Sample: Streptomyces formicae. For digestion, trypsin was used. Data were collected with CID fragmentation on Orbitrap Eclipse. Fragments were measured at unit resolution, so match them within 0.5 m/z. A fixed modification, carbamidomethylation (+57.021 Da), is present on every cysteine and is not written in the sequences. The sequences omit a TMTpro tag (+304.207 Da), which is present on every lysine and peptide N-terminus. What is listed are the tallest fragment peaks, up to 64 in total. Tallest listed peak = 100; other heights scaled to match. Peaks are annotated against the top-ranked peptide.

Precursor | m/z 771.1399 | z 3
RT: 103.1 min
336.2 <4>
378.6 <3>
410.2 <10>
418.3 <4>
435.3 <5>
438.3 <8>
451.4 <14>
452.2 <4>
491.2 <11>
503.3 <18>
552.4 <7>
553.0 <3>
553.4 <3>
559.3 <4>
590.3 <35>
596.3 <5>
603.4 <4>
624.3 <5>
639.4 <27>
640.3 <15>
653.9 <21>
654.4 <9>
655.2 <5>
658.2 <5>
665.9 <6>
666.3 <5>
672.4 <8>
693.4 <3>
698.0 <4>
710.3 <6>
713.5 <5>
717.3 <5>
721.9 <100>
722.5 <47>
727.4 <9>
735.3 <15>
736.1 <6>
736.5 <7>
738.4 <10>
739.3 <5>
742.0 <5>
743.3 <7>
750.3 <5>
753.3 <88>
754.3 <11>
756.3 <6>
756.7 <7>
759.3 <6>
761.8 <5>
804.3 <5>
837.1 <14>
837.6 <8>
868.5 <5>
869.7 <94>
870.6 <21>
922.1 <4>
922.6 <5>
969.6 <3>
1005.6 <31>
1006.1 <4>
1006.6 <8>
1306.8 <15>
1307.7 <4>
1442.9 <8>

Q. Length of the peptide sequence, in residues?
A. Number of residues: 17.

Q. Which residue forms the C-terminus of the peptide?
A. K = lysine.

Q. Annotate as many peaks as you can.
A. 418.3 [b1]; 451.4 [y1]; 452.2 [y1 isotope]; 503.3 [y7^2]; 552.4 [y2]; 639.4 [y3]; 653.9 [b10^2]; 693.4 [b11-18^2]; 721.9 [y11^2]; 738.4 [y4]; 739.3 [y4 isotope]; 837.1 [b14^2]; 869.7 [b6]; 922.1 [b16-18^2]; 1005.6 [y7]; 1306.8 [b10]; 1307.7 [b10 isotope]; 1442.9 [y11]

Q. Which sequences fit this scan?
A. LPGALLPPGWPGLVSTK
Confidence: 0.99
Other candidates: -